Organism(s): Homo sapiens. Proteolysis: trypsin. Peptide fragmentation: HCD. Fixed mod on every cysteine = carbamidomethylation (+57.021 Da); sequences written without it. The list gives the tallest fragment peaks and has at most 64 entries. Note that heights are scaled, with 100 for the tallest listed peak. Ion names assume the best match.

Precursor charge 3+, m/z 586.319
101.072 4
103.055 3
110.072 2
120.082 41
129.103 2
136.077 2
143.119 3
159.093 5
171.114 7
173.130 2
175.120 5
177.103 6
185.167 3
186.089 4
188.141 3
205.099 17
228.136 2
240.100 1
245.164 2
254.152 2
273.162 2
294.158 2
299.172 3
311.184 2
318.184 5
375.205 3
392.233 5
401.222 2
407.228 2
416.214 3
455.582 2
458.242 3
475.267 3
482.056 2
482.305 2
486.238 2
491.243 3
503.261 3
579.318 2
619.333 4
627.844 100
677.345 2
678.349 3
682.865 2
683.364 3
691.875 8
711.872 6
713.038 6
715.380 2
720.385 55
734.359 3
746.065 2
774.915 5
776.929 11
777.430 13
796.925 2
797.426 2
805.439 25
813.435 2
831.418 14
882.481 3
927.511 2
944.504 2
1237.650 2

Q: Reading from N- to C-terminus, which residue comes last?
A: Arginine (R)

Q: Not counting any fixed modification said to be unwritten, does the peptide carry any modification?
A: No, nothing to report.

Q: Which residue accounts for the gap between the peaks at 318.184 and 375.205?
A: Taking the difference yields 57.021, in agreement with glycine (G), residue mass 57.021.

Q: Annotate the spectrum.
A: y1 175.120, y4 491.243, y6 677.345, y7 734.359, y8 831.418, y8(2+) 416.214, y9 944.504, y11(2+) 579.318, y12(2+) 627.844, y13(2+) 691.875, y14(2+) 720.385, y15(2+) 776.929, y16(2+) 805.439, b2 205.099, b3 318.184, b4 375.205, b5 503.261, b8 813.435, b8(2+) 407.228, y12-NH3 1237.650, y12-NH3(2+) 619.333, y13-H2O(2+) 682.865, y13-NH3(2+) 683.364, y14-NH3(2+) 711.872, y16-NH3(2+) 796.925, b5-NH3 486.238, a2 177.103, a5 475.267, int GL-CO 143.119, int GL 171.114, int GQ 186.089, int GLG 228.136, int LGQ 299.172, int PGR 311.184, imm. Q 101.072, imm. F 120.082, y15(2+) isotope 777.430, y16-NH3(2+) isotope 797.426

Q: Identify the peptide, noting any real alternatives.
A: FGLGQPGRIPGSVNAMR (very strong)

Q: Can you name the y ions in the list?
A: y1, y4, y6, y7, y8, y9, y11, y12, y13, y14, y15 and y16.